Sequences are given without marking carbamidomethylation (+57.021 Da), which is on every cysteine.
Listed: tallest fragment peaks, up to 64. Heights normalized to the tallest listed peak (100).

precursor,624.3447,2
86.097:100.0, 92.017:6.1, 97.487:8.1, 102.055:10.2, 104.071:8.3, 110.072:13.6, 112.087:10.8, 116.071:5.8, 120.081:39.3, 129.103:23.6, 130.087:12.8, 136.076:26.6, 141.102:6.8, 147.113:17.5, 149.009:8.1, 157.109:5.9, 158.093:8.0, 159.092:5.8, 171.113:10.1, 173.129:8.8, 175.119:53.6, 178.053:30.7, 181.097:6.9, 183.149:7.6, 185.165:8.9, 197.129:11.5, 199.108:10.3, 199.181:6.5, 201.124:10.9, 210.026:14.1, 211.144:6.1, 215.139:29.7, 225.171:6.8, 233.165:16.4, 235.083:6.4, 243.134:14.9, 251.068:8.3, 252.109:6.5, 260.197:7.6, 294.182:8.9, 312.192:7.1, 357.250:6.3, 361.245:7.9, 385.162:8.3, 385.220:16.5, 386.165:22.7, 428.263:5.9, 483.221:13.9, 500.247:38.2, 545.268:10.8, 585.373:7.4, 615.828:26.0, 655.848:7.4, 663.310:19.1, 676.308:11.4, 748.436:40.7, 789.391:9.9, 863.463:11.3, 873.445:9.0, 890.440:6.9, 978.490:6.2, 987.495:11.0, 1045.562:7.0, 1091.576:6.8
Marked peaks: y1 (175.119), y5 (585.373), y6 (748.436), y7 (863.463), y8 (978.490), y9 (1091.576), b3 (385.220), b4 (500.247), b5 (663.310), b7 (873.445), y1-H2O (157.109), y1-NH3 (158.093), b4-NH3 (483.221), precursor-NH3++ (615.828), internal-TV-CO (173.129), internal-PL-CO (183.149), internal-LT-H2O (197.129), internal-TV (201.124), internal-PL (211.144), internal-LT (215.139), internal-PLT-H2O (294.182), internal-PLT (312.192), L/I immonium (86.097), R-NH3 immonium (112.087), Y immonium (136.076)
Suggested sequence: RLDDYPLTVR, 0.99
Precursor error: +6.3 ppm
Bonds covered: 7 of 9
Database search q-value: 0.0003
Order not fixed by the main ion series: P6-L7, T8-V9

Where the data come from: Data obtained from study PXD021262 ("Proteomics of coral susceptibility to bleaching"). Recorded for this sample: organism: Montipora capitata; material: coral tissue and skeletal matrix. Peptides were generated by digestion with trypsin. Mass spectrometer: Q Exactive. Fragmentation method: HCD.